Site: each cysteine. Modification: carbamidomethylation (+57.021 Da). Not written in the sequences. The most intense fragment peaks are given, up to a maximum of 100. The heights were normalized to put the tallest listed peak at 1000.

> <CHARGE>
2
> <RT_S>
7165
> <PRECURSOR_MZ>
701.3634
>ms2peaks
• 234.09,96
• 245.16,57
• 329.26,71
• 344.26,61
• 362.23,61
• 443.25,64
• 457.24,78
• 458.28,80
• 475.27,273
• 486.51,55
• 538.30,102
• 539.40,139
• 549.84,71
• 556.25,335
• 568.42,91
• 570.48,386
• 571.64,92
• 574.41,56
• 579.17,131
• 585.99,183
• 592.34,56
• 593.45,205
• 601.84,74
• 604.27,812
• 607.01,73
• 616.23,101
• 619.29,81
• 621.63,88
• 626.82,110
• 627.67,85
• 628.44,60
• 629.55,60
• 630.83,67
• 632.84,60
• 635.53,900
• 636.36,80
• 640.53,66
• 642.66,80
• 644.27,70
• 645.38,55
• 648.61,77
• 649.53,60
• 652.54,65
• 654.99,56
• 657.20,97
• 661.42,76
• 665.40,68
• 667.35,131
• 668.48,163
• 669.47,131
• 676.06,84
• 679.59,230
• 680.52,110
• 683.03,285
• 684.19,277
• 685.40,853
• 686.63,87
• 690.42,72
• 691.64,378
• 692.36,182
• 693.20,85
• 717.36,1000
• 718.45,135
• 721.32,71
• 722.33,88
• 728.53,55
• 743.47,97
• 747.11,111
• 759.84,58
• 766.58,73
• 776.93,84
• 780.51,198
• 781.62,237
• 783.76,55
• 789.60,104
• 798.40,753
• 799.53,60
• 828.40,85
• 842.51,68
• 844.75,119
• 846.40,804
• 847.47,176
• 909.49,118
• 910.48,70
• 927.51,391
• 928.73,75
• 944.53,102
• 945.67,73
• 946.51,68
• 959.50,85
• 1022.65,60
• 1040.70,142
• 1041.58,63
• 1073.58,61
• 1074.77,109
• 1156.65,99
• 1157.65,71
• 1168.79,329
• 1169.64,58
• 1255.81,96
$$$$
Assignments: 234.09 = y2, 362.23 = y3, 475.27 = y4, 604.27 = y5, 717.36 = y6, 846.40 = y7, 959.50 = y8, 1073.58 = y9, 329.26 = b3, 443.25 = b4, 556.25 = b5, 685.40 = b6, 798.40 = b7, 927.51 = b8, 1040.70 = b9, 1168.79 = b10, 344.26 = y3-H2O, 457.24 = y4-H2O, 828.40 = y7-H2O, 538.30 = b5-H2O, 667.35 = b6-H2O, 780.51 = b7-H2O, 909.49 = b8-H2O, 1022.65 = b9-H2O, 692.36 = p-H2O++, 718.45 = y6 M+1, 799.53 = b7 M+1, 847.47 = y7 M+1, 1041.58 = b9 M+1, 1169.64 = b10 M+1
Suggested sequence: TVQNLEIELQSQ
Certainty: very high, 99%
Competing matches: none found
Mods: none | Formula: C59H100N16O23 | Theoretical neutral mass: 1400.7147 Da | Mass error: -1.8 ppm | Share of listed intensity explained: 49% | Cleavages seen: 8 of 11 | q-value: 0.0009 | Observed mass: 1400.712 Da | Cleavage: one end was not made by the enzyme | Residues whose order the peaks leave open: T1-Q3, S11-Q12

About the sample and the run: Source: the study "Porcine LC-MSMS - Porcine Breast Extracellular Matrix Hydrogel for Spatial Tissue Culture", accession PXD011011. The specimen is from Sus scrofa domesticus. Conditions of this sample: material: decellularized breast fatty tissue extracellular matrix. Proteolysis was carried out with trypsin. Acquisition instrument: LTQ Orbitrap Elite. Expect fragment mass errors of up to 0.5 m/z.